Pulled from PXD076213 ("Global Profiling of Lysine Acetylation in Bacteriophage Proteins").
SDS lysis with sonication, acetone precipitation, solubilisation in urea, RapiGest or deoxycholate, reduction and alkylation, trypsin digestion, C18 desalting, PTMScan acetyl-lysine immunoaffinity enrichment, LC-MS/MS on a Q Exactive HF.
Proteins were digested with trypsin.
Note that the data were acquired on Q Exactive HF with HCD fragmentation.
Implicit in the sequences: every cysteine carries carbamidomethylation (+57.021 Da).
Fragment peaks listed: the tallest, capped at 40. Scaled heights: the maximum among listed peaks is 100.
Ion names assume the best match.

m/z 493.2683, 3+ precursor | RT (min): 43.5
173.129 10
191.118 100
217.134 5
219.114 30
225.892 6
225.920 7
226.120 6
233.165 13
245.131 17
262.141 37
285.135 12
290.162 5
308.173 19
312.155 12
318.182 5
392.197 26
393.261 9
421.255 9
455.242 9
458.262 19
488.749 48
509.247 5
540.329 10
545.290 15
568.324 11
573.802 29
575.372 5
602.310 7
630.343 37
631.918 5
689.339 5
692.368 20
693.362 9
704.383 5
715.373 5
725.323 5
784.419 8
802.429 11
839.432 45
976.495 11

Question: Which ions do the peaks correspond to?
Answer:
  262.141 y2
  458.262 y4
  545.290 y5
  692.368 y6
  839.432 y7
  976.495 y8
  488.749 y8++
  573.802 y10++
  630.343 y11++
  219.114 b2
  191.118 a2
  285.135 HF internal
  308.173 GLH internal
  312.155 PVD internal
  318.182 FIG internal
  421.255 IGLH internal
  455.242 GLHF internal

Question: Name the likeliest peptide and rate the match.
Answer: AFIGLHFFSPVDK (prob. 0.99)

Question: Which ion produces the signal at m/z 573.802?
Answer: m/z 573.802 is due to y10++, that is, the last 10 residues (GLHFFSPVDK), charge 2+.

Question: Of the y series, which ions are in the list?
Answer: y2, y4, y5, y6, y7, y8, y10 and y11.